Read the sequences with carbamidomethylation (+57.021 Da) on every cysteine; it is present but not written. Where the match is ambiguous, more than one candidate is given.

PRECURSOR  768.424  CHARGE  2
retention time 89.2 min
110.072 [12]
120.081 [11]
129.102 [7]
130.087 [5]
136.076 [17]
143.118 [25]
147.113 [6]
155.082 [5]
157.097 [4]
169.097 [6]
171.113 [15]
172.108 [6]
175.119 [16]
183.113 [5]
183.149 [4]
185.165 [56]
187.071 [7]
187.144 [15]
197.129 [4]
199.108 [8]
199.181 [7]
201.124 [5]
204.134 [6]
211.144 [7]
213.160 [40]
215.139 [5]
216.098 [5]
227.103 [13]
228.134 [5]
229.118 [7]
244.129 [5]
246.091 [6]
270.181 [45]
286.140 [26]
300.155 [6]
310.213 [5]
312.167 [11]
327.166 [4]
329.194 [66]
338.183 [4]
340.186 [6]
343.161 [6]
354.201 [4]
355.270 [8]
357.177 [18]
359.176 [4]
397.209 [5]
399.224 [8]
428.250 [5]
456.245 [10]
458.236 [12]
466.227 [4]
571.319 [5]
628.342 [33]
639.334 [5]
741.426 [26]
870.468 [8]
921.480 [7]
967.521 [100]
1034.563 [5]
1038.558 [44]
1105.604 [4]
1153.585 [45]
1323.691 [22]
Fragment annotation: [(175.119, "y1"), (329.194, "y3"), (458.236, "y4"), (571.319, "y5"), (628.342, "y6"), (741.426, "y7"), (870.468, "y8"), (967.521, "y9"), (1038.558, "y10"), (1153.585, "y11"), (1323.691, "y13"), (213.160, "b2"), (270.181, "b3"), (312.167, "y3-NH3"), (185.165, "a2"), (143.118, "int. LG-CO"), (155.082, "int. PG"), (169.097, "int. AP"), (171.113, "int. LG"), (187.071, "int. DA"), (199.108, "int. PE-CO"), (201.124, "int. ID-CO"), (227.103, "int. PE"), (229.118, "int. ID"), (286.140, "int. GID"), (300.155, "int. IDA"), (340.186, "int. PEI"), (357.177, "int. GIDA"), (397.209, "int. IDAP"), (399.224, "int. LGID"), (639.334, "int. PEIGIE")]
Potential peptides: {"VLGIDAPEIGIEPGR": "secure, 99%"}
Formula: C68H114N18O22; Calculated monoisotopic mass: 1534.8355 Da; Cleavages seen: 12 of 14; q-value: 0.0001; Observed mass: 1534.833 Da

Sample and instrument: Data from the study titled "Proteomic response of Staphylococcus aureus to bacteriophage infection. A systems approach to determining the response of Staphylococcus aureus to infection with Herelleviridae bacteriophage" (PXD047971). Source organism: Staphylococcus aureus. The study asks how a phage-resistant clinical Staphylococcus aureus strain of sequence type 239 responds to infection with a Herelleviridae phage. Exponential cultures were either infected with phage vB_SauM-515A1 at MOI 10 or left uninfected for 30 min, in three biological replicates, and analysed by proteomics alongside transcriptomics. Cells were lysed with lysostaphin and deoxycholate, reduced with TCEP, alkylated with chloroacetamide, precipitated with chloroform-methanol, digested with trypsin and desalted on C18. Analysis was by nanoLC reversed-phase C18 on a Q Exactive HF-X with nano-ESI. Sample conditions: strain: SA191REV (sequence type 239); material: cells; medium: LB. Enzyme: trypsin.